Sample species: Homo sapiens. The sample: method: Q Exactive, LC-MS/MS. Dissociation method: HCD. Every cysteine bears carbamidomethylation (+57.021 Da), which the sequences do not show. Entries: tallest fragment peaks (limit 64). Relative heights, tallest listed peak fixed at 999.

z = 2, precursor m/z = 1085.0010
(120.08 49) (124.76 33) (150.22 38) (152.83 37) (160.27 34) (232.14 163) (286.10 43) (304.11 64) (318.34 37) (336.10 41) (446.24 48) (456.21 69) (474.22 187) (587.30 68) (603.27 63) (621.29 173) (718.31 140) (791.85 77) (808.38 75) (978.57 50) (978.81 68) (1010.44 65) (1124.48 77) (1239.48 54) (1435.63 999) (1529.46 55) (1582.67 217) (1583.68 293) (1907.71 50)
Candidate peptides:
#1 GISTDIFPVDNSDTSSSVDGR [fairly high]
Calculated monoisotopic mass: 2167.9869 Da
Precursor error: +0.2 ppm
Protein match: PHD finger protein 14 (PHF14, O94880)
Residues: 587-607
Organism: Homo sapiens
Measured neutral mass: 2167.987 Da
Stretches of unproven order: G1-D5, P8-D10, S12-D13, T14-S17, V18-D19, G20-R21
Peaks accounted for: 232.14 (y2), 446.24 (y4), 808.38 (y8), 1010.44 (y10), 1124.48 (y11), 1435.63 (y14), 718.31 (y14^2+), 791.85 (y15^2+), 474.22 (b5), 587.30 (b6), 603.27 (y6-NH3), 456.21 (b5-H2O), 286.10 (internal-STD-H2O), 304.11 (internal-STD), 120.08 (imm F)